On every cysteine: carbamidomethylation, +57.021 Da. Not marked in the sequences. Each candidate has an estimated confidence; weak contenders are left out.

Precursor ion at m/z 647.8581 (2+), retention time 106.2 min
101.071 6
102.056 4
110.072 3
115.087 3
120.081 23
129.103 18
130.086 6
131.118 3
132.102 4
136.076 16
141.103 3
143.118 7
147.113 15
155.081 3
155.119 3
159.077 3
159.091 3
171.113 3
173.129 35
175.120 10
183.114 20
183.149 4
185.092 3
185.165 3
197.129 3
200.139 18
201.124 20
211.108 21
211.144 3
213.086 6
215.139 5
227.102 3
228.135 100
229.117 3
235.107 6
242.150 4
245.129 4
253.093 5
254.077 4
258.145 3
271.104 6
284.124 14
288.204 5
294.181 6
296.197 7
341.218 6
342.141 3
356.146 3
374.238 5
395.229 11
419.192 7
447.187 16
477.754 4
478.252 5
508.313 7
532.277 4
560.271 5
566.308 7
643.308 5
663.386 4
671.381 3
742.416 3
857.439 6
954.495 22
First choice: LNLPDAYITFK [99%]
Share of listed intensity explained: 61%
Bond coverage: 9 of 10
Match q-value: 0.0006
Annotation: 147.113 y1 | 294.181 y2 | 395.229 y3 | 508.313 y4 | 671.381 y5 | 742.416 y6 | 857.439 y7 | 954.495 y8 | 477.754 y8^2 | 228.135 b2 | 341.218 b3 | 129.103 y1-H2O | 130.086 y1-NH3 | 211.108 b2-NH3 | 200.139 a2 | 183.149 int LP-CO | 185.092 int PD-CO | 197.129 int IT-H2O | 211.144 int LP | 213.086 int PD | 215.139 int IT | 235.107 int AY | 284.124 int PDA | 447.187 int PDAY | 560.271 int PDAYI | 120.081 imm F | 136.076 imm Y

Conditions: enzyme=trypsin. Setup: Q Exactive Plus, HCD.